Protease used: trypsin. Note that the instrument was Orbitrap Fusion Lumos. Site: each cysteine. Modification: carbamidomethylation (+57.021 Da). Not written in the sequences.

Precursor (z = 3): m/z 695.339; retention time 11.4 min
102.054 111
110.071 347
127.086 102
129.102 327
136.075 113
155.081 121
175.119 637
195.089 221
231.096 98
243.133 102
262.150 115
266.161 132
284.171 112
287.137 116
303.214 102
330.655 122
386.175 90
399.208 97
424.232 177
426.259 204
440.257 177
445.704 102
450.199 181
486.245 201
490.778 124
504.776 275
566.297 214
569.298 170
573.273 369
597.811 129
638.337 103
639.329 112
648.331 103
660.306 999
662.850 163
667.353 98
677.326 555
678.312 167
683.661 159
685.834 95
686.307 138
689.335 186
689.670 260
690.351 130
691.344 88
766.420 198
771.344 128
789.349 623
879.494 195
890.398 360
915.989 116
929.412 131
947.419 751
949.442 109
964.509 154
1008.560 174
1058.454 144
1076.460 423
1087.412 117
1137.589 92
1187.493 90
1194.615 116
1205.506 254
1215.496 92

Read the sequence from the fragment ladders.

With a charge of 3+, the precursor at m/z 695.339 amounts to 2082.995 Da as a neutral molecule.

Stepping through the y ions from the C-terminus, beginning from water plus a proton (19.018):
y1 175.119: +156.101 = R
y2 262.150: +87.031 = S
y3 399.208: +137.058 = H
y4 486.245: +87.037 = S
y5 573.273: +87.028 = S
y6 660.306: +87.033 = S
y7 789.349: +129.043 = E
y8 890.398: +101.049 = T
y9 947.419: +57.021 = G
y10 1076.460: +129.041 = E
y11 1205.506: +129.046 = E
Gap between the last y ion and the whole peptide (MH+): 878.50 = an unresolved gap

b ladder (N-terminus first), start = proton (1.007):
b ion 424.232: +423.225 = an unresolved gap
b ion 667.353: +243.121 = a gap consistent with D + K, or R + S
b ion 766.420: +99.067 = V
b ion 879.494: +113.074 = L/I
b ion 1137.589: +258.095 = a gap consistent with E + E
b ion 1194.615: +57.026 = G

The steps fix <gap 423.225><gap 243.121>VLEEGTESSSHSR, where a mass stands for residues that they leave open. Each L may be isoleucine.

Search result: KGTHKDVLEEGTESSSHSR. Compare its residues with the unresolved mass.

KGTH weighs 423.223, for the gap of 423.225.
KD weighs 243.122, for the gap of 243.121.
The whole peptide comes to 2082.993 Da, against 2082.995 measured.

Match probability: 0.99
Peak annotations: imm E = 102.054, imm H = 110.071, y1 = 175.119, internal TE = 231.096, internal LE = 243.133, y2 = 262.150, internal HK = 266.161, y5++ = 287.137, y6++ = 330.655, y7-H2O++ = 386.175, y3 = 399.208, b4 = 424.232, b8++ = 440.257, y8++ = 445.704, y4 = 486.245, b9++ = 504.776, b10++ = 569.298, y5 = 573.273, b11++ = 597.811, b12-H2O++ = 639.329, b12++ = 648.331, y6 = 660.306, b6 = 667.353, prec-H2O+++ = 689.335, prec-NH3+++ = 689.670, b7 = 766.420, y7-H2O = 771.344, y7 = 789.349, b8 = 879.494, y8 = 890.398, y9-H2O = 929.412, y9 = 947.419, b9 = 1008.560, y10-H2O = 1058.454, y10 = 1076.460, b10 = 1137.589, y11-H2O = 1187.493, b11 = 1194.615, y11 = 1205.506